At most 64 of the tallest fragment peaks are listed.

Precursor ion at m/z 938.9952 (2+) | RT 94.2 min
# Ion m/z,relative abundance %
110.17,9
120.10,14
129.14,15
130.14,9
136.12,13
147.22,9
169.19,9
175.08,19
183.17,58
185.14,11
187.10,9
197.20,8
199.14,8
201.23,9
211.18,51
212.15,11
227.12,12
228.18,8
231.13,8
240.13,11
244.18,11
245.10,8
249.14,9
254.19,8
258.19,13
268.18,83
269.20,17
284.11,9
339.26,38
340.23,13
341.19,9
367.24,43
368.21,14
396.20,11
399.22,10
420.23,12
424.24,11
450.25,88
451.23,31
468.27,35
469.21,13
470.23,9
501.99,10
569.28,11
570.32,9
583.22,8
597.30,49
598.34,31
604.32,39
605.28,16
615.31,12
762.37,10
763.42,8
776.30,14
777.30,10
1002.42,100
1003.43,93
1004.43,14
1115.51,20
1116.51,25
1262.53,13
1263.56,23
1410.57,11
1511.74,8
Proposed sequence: (+26.02)-ALGVTFFLPEGDAISASR (90%)
PTMs: an acetaldehyde adduct on the N-terminus | Calculated monoisotopic mass: 1875.9731 Da | Error: +1.5 ppm | Bond coverage: 11 of 17 | Neutral mass: 1875.976 Da
Ions assigned: 120.10 = immonium F; 175.08 = y1; 183.17 = a2; 211.18 = b2; 240.13 = a3; 244.18 = y2-H2O; 268.18 = b3; 339.26 = a4; 367.24 = b4; 368.21 = b4 iso1; 420.23 = y4; 450.25 = b5-H2O; 451.23 = b5-H2O iso1; 468.27 = b5; 469.21 = b5 iso1; 501.99 = y10²⁺; 597.30 = b6-H2O; 604.32 = y6; 605.28 = y6 iso1; 615.31 = b6; 762.37 = b7; 776.30 = y8; 1002.42 = y10; 1115.51 = y11; 1262.53 = y12

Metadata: Sample: Salmonella phage SPN3US. The sample: material: cells; medium: M9CA medium with glucose. The digesting enzyme was trypsin. Mass spectrometer used: Orbitrap Fusion Lumos. Expect fragment mass errors of up to 0.5 m/z.